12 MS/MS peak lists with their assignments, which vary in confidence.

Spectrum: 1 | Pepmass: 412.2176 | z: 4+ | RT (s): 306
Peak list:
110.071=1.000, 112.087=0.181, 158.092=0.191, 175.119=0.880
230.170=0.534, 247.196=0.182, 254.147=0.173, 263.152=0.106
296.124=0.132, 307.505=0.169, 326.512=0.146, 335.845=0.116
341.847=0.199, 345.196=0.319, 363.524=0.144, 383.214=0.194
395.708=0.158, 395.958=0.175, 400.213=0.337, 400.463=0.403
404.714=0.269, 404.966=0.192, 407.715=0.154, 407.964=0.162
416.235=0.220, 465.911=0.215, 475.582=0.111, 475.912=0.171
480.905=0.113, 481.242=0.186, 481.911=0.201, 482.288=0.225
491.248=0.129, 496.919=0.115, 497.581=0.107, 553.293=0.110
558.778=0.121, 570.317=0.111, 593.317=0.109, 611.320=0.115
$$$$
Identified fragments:
* 110.071 = immonium H
* 175.119 = y1
* 230.170 = cleaved tag
* 345.196 = b1
* 482.288 = y4
* 416.235 = b2
* 383.214 = y3
* 158.092 = y1-NH3
* 112.087 = immonium R-NH3
* 407.964 = precursor-NH3 4+
* 407.715 = precursor-H2O 4+
* 491.248 = b9 3+
* 553.293 = b3
Potential peptides: {"[TMT6plex]-DAHK[TMT6plex]SEVAHR + a calcium ion in place of two protons (+37.947 Da) (site open)": "90%"}
Protein match: Albumin (ALB, P02768) | Protein's organism: Homo sapiens | Measured neutral mass: 1644.841 Da

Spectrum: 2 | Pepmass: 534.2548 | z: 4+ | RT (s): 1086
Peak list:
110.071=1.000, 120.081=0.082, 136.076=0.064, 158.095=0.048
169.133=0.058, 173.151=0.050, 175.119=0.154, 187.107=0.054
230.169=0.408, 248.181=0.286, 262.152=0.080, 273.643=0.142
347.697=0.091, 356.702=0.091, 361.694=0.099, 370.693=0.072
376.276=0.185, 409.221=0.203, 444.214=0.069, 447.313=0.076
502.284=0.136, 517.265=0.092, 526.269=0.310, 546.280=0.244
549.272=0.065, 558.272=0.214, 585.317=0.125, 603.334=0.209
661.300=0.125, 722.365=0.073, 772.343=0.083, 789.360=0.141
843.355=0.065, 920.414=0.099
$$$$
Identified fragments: no assignments
Potential peptides: none found
Measured neutral mass: 2132.990 Da

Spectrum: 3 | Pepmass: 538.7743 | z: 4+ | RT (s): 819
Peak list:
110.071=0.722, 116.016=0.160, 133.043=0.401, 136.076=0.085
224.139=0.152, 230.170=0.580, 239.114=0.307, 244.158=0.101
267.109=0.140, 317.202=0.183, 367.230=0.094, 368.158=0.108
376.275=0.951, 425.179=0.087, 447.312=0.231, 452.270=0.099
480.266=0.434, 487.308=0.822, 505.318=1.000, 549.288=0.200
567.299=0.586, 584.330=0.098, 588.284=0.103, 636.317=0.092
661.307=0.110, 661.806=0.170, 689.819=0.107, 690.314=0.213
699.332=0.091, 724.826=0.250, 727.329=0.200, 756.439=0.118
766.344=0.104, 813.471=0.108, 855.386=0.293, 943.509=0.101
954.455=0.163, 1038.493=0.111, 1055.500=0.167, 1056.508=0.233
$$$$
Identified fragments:
* 505.318 = y2
* 376.275 = y1
* 487.308 = y2-H2O
* 110.071 = immonium H
* 567.299 = b3
* 230.170 = cleaved tag
* 480.266 = b2
* 133.043 = immonium C(cam)
* 239.114 = int. TH
* 855.386 = b5
* 724.826 = b11-NH3 2+
* 727.329 = b4
* 549.288 = y8 2+
* 317.202 = b1
* 661.806 = b9 2+ iso1
* 1055.500 = b7
* 954.455 = b6
* 267.109 = int. HE
* 756.439 = y5-H2O
* 661.307 = b9 2+
* 813.471 = y6-H2O
* 368.158 = int. THE
* 689.819 = b10 2+
* 766.344 = b12-NH3 2+
* 244.158 = y2-H2O 2+
* 452.270 = a2
* 699.332 = a4
* 425.179 = int. THEG
* 136.076 = immonium Y
Potential peptides: {"[TMT6plex]-SYSC[Carbamidomethyl]QVTHEGST[Dehydrated]VEK[TMT6plex]": "45%", "[TMT6plex]-SYSC[Carbamidomethyl]QVTHEGS[Dehydrated]TVEK[TMT6plex]": "35%", "[TMT6plex]-SYSC[Carbamidomethyl]QVTHEGSTVE[Dehydrated]K[TMT6plex]": "10%"}
Measured neutral mass: 2151.068 Da

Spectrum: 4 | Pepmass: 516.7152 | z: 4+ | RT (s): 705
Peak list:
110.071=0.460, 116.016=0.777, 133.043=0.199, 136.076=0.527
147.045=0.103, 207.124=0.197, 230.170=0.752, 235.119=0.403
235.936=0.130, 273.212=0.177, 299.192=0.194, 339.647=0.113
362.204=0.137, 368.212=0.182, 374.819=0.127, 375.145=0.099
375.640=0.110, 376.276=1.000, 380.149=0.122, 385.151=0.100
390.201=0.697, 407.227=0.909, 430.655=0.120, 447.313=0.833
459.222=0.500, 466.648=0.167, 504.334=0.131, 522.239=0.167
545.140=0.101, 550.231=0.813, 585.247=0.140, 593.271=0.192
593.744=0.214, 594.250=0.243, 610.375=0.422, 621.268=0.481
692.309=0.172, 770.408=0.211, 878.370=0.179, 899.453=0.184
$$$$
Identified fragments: no assignments
Potential peptides: unknown
Measured neutral mass: 2062.832 Da

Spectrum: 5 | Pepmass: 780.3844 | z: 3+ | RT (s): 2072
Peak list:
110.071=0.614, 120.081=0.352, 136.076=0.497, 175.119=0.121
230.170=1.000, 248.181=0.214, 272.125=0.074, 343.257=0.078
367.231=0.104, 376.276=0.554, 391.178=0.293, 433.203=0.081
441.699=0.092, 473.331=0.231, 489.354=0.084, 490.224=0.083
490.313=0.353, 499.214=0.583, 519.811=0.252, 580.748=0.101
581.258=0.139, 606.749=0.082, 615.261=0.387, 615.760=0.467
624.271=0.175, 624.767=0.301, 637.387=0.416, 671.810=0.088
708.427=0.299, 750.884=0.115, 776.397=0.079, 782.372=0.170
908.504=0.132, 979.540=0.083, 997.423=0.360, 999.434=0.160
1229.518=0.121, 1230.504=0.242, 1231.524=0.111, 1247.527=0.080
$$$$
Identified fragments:
* 230.170 = cleaved tag
* 110.071 = immonium H
* 499.214 = b7 2+
* 376.276 = y1
* 136.076 = immonium Y
* 615.760 = b9-NH3 2+
* 637.387 = y3
* 615.261 = b9-H2O 2+
* 997.423 = b7
* 490.313 = y2
* 120.081 = immonium F
* 708.427 = y4
* 391.178 = b5 2+
* 1230.504 = b9-NH3
* 624.271 = b9 2+
* 908.504 = y6
* 1229.518 = b9-H2O
* 367.231 = b1
* 580.748 = b8 2+
* 441.699 = b6 2+
* 671.810 = b10-H2O 2+
* 979.540 = y7
* 1247.527 = b9
* 272.125 = int. AEA
Potential peptides: {"[TMT6plex]-HMN[Ammonia-loss]ADTDYSIAEAAFNK[TMT6plex]": "70%"}
Measured neutral mass: 2338.131 Da

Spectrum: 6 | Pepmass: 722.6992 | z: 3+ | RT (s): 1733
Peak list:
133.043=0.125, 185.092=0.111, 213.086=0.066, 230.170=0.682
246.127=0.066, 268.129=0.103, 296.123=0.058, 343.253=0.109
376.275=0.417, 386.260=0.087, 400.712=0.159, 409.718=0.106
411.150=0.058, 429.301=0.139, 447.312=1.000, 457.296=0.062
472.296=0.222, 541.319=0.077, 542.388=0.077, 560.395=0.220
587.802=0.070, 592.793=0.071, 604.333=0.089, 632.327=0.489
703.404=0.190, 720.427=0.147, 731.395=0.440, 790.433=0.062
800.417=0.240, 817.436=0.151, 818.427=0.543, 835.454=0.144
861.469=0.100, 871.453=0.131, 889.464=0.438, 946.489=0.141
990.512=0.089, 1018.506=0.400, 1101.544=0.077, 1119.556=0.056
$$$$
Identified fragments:
* 447.312 = y2
* 230.170 = cleaved tag
* 818.427 = b5
* 632.327 = b3
* 731.395 = b4
* 889.464 = b6
* 376.275 = y1
* 1018.506 = b7
* 800.417 = b5-H2O
* 472.296 = b2
* 560.395 = y3
* 703.404 = y4-NH3
* 817.436 = y5-H2O
* 720.427 = y4
* 835.454 = y5
* 946.489 = y6
* 429.301 = y2-H2O
* 871.453 = b6-H2O
* 133.043 = immonium C(cam)
* 185.092 = int. TE[Dehydrated]-CO
* 343.253 = b1
* 409.718 = y5-NH3 2+
* 861.469 = a6
* 990.512 = a7
* 604.333 = a3
* 1101.544 = b8-H2O
* 542.388 = y3-H2O
* 213.086 = int. TE[Dehydrated]
* 790.433 = a5
* 1119.556 = b8
Potential peptides: {"[TMT6plex]-IEC[Carbamidomethyl]VSAETTE[Dehydrated]DC[Carbamidomethyl]IAK[TMT6plex]": "50%", "[TMT6plex]-IEC[Carbamidomethyl]VSAETT[Dehydrated]EDC[Carbamidomethyl]IAK[TMT6plex]": "25%", "[TMT6plex]-IEC[Carbamidomethyl]VSAETTED[Dehydrated]C[Carbamidomethyl]IAK[TMT6plex]": "10%", "[TMT6plex]-IEC[Carbamidomethyl]VSAET[Dehydrated]TEDC[Carbamidomethyl]IAK[TMT6plex]": "5%"}
Protein match: Serotransferrin (TF, P02787) | Protein's organism: Homo sapiens | Measured neutral mass: 2165.076 Da

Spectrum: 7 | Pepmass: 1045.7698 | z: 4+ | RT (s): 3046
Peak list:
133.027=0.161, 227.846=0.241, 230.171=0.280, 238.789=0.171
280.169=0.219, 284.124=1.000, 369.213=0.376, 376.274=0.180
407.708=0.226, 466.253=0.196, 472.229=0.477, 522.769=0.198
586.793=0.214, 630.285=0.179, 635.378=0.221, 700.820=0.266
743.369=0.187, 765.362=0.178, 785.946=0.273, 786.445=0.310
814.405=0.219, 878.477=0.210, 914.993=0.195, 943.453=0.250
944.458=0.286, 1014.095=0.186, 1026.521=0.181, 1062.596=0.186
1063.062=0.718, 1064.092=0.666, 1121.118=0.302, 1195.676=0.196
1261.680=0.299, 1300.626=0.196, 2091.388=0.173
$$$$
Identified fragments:
* 284.124 = int. PAD
* 472.229 = b6 2+
* 369.213 = int. PSLA
* 944.458 = b6 iso1
* 230.171 = cleaved tag
* 700.820 = b10 2+
* 943.453 = b6
* 407.708 = b5 2+
* 635.378 = y3
* 814.405 = b5
* 878.477 = y11 2+
* 743.369 = b4
* 376.274 = y1
* 630.285 = b3
Potential peptides: {"[TMT6plex]-SH[Oxidation]C[Carbamidomethyl]IAEVENDEMPADLPSLAADFVESK[TMT6plex]DVC[Carbamidomethyl]K[TMT6plex]": "40%"}
Measured neutral mass: 4179.050 Da

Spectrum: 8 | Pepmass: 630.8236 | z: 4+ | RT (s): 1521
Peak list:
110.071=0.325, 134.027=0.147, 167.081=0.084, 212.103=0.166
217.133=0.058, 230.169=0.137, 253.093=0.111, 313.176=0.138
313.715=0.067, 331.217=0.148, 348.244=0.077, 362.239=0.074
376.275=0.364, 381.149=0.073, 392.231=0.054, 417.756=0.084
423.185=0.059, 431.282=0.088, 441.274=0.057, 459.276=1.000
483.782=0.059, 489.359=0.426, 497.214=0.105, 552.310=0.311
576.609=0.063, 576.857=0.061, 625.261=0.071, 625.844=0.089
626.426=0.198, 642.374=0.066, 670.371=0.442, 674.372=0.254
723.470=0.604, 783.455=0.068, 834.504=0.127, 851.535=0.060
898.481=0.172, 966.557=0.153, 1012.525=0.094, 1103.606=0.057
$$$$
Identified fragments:
* 459.276 = b2
* 723.470 = y4
* 670.371 = b4
* 489.359 = y2
* 376.275 = y1
* 110.071 = immonium H
* 552.310 = y7 2+
* 674.372 = y9 2+
* 898.481 = b6
* 212.103 = int. PN
* 966.557 = y6
* 331.217 = b1
* 230.169 = cleaved tag
* 834.504 = y5-NH3
* 253.093 = int. HD
* 497.214 = int. PFHD
* 1012.525 = b7
* 625.844 = y8 2+
* 431.282 = a2
* 417.756 = y5-NH3 2+
* 362.239 = y4 2+
* 381.149 = int. HDQ
* 783.455 = b5
* 313.715 = y3 2+
* 642.374 = a4
* 851.535 = y5
* 483.782 = y6 2+
* 1103.606 = y7
Potential peptides: {"[TMT6plex]-TQPNLDNC[Carbamidomethyl]PFHDQPHLK[TMT6plex] with an M+1 precursor": "45%", "[TMT6plex]-TQPNLDN[Deamidated]C[Carbamidomethyl]PFHDQPHLK[TMT6plex]": "45%"}
Protein match: Cystatin-C (CST3, P01034) | Protein's organism: Homo sapiens | Measured neutral mass: 2519.265 Da (M+1 peak)

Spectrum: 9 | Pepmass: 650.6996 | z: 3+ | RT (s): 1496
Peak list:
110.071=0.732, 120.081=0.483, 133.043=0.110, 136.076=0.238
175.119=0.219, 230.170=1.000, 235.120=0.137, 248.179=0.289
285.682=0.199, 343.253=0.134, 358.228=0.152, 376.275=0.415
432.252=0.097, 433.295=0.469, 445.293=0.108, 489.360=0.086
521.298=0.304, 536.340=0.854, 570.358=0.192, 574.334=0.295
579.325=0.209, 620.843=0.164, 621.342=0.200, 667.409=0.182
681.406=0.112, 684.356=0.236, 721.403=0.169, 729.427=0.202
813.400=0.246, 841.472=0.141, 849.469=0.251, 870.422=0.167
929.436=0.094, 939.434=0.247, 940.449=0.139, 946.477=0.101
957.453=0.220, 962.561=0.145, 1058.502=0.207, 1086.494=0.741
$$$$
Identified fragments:
* 230.170 = cleaved tag
* 110.071 = immonium H
* 120.081 = immonium F
* 433.295 = y2
* 376.275 = y1
* 574.334 = b3
* 849.469 = b5
* 285.682 = y3 2+
* 570.358 = y3
* 667.409 = y4
* 721.403 = b4
* 962.561 = b6
* 841.472 = y6
* 445.293 = b2
Potential peptides: {"SK[TMT6plex]EFQLFSSPHGK[TMT6plex]": "99%"}
Modified residues: a TMT 6/10/11-plex tag on K2 and a TMT 6/10/11-plex tag on K13 | Protein match: Serotransferrin (TF, P02787) | Protein's organism: Homo sapiens | Measured neutral mass: 1949.077 Da

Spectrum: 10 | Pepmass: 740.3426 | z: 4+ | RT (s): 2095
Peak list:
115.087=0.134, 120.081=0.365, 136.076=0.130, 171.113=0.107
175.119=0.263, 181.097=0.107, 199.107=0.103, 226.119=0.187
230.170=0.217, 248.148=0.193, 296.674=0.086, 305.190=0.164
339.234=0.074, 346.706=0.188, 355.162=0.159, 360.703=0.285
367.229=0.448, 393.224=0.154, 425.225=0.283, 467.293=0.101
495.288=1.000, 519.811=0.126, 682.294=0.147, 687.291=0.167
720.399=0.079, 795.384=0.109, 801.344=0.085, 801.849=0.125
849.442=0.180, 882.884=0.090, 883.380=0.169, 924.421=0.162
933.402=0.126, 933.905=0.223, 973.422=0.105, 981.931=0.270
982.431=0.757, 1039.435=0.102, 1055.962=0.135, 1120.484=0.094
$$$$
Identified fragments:
* 495.288 = b2
* 367.229 = b1
* 120.081 = immonium F
* 360.703 = b4 2+
* 425.225 = b5 2+
* 981.931 = y16 2+
* 175.119 = y1
* 933.905 = y15 2+ iso1
* 230.170 = cleaved tag
* 248.148 = b2 2+
* 226.119 = int. QP
* 849.442 = b5
* 883.380 = y14 2+ iso1
* 924.421 = y7
* 355.162 = int. PQE
* 393.224 = y3
* 682.294 = y5
* 136.076 = immonium Y
* 933.402 = y15 2+
* 801.849 = y13 2+ iso1
* 795.384 = y6
* 171.113 = int. PT-CO
* 181.097 = int. PT-H2O
* 973.422 = y16-NH3 2+
* 199.107 = int. PT
* 467.293 = a2
* 882.884 = y14 2+
* 296.674 = b3 2+
* 801.344 = y13 2+
* 720.399 = b4
* 339.234 = a1
Potential peptides: {"[TMT6plex]-HQPQEFPTYVEPTNDEIC[Carbamidomethyl]EAFR with a sodium ion in place of a proton (+21.982 Da); the site is not settled": "90%"}
Measured neutral mass: 2957.341 Da

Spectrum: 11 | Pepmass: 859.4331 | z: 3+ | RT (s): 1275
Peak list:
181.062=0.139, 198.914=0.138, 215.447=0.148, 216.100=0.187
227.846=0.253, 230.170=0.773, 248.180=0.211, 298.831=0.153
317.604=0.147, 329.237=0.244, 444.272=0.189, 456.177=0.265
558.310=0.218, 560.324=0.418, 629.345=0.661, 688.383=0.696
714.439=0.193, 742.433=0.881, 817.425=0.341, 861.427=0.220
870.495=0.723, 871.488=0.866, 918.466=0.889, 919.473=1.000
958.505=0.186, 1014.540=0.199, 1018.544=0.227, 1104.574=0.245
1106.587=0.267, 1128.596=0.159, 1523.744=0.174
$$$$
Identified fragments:
* 919.473 = y6 iso1
* 918.466 = y6
* 742.433 = b5
* 230.170 = cleaved tag
* 870.495 = b6
* 688.383 = y4
* 629.345 = b4
* 560.324 = y3
* 817.425 = y5
* 1104.574 = y8
* 329.237 = b1
* 558.310 = b3
* 1014.540 = b8
* 714.439 = a5
* 444.272 = b2
* 216.100 = int. QS
* 1128.596 = b9
Potential peptides: {"[TMT6plex]-VDNALQSGNSQESVTEQD[Dehydrated]SK[TMT6plex]": "45%", "[TMT6plex]-VDNALQSGNSQESVTEQDS[Dehydrated]K[TMT6plex]": "45%"}
Measured neutral mass: 2575.277 Da

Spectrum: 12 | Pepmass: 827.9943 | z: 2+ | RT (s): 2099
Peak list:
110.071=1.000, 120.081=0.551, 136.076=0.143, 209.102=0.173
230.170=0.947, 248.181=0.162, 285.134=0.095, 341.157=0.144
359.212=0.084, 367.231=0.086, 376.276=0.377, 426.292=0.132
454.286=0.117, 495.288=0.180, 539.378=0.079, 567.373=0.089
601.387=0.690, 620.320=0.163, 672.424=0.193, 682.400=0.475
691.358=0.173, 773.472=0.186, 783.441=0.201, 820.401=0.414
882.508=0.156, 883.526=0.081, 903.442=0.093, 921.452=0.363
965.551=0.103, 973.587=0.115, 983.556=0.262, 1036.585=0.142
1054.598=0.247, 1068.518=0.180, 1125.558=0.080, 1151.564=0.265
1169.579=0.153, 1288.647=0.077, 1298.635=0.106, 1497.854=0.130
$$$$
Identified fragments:
* 230.170 = cleaved tag
* 601.387 = y3
* 682.400 = b4
* 376.276 = y1
* 983.556 = b7
* 1054.598 = b8
* 783.441 = b5
* 672.424 = y4
* 773.472 = y5
* 882.508 = b6
* 1036.585 = b8-H2O
* 426.292 = a2
* 454.286 = b2
* 973.587 = y7
* 965.551 = b7-H2O
* 567.373 = b3
* 539.378 = a3
Potential peptides: {"[TMT6plex]-E[Dehydrated]LLDTVTAPQK[TMT6plex]": "45%", "[TMT6plex]-ELLD[Dehydrated]TVTAPQK[TMT6plex]": "10%"}
Measured neutral mass: 1653.974 Da

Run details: The sample material stems from Homo sapiens. The study characterizes the vitreous proteome and phosphoproteome of patients with idiopathic epiretinal membrane, compared with patients with idiopathic macular hole as controls, to find fibrosis-related biomarkers and therapeutic targets. Samples were TMT-labelled and pooled, with parallel reaction monitoring used for verification. Sample details: material: vitreous humor. Digestion of the proteins employed trypsin. Recorded with HCD fragmentation (instrument: Orbitrap Exploris 480).